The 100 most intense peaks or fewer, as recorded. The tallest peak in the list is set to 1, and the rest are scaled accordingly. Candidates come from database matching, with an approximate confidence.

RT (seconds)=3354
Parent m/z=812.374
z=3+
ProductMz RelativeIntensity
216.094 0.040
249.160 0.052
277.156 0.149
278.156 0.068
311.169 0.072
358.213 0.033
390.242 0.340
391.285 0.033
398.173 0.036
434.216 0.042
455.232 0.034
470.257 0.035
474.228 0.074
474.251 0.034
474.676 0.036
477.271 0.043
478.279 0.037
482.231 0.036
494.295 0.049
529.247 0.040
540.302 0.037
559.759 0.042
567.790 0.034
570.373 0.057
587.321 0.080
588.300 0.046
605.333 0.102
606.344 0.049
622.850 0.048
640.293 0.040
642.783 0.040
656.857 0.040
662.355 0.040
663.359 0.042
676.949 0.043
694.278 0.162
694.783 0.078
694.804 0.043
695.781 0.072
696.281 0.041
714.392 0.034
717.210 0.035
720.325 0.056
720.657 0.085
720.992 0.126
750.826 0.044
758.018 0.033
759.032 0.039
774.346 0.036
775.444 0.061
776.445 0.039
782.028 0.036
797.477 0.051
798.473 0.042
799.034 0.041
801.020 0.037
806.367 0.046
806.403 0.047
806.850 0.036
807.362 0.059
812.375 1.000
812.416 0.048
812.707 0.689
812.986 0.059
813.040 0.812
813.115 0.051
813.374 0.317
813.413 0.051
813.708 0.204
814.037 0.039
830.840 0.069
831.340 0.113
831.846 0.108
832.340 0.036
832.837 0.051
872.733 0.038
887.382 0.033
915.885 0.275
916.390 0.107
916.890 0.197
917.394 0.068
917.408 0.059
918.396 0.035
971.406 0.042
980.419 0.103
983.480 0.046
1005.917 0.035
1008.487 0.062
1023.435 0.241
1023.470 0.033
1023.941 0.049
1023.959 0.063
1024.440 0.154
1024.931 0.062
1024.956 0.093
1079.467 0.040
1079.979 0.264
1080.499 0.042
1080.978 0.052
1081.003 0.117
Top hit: YLLSQGIC(+57.02)IPVQDC(+57.02)GC(+57.02)SHDGR 0.99
Modified residues: carbamidomethylation on C8, carbamidomethylation on C14 and carbamidomethylation on C16
Chemical formula: C100H159N31O34S3
Backbone bonds with an ion: 10 of 20
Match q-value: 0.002
Explained peaks: a2 249.160, b2 277.156, b2 M+1 278.156, b3 390.242, y8²⁺ 474.676, b4 477.271, b5-H2O 587.321, b5-NH3 588.300, b5 605.333, b6 662.355, y12²⁺ 694.278, y12²⁺ M+1 694.783, y19³⁺ 720.325, y19³⁺ M+1 720.657, y19³⁺ M+2 720.992, y13²⁺ 750.826, y20³⁺ 758.018, b7 775.444, b7 M+1 776.445, p-H2O³⁺ 806.367, p³⁺ 812.375, p³⁺ M+1 812.707, p³⁺ M+2 813.040, p³⁺ M+3 813.374, y14²⁺ 830.840, y14²⁺ M+1 831.340, y14²⁺ M+2 831.846, y15²⁺ 887.382, y16²⁺ 915.885, y16²⁺ M+1 916.390, y16²⁺ M+2 916.890, y16²⁺ M+3 917.394, y17-NH3²⁺ 971.406, y18²⁺ 1023.435, y18²⁺ M+1 1023.941, y19²⁺ 1079.979

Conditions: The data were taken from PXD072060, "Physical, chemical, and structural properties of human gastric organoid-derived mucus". Organisms in this study: Homo sapiens and Sus scrofa domesticus. Proteolytic enzyme: trypsin. The spectra were recorded on Bruker Daltonics timsTOF series.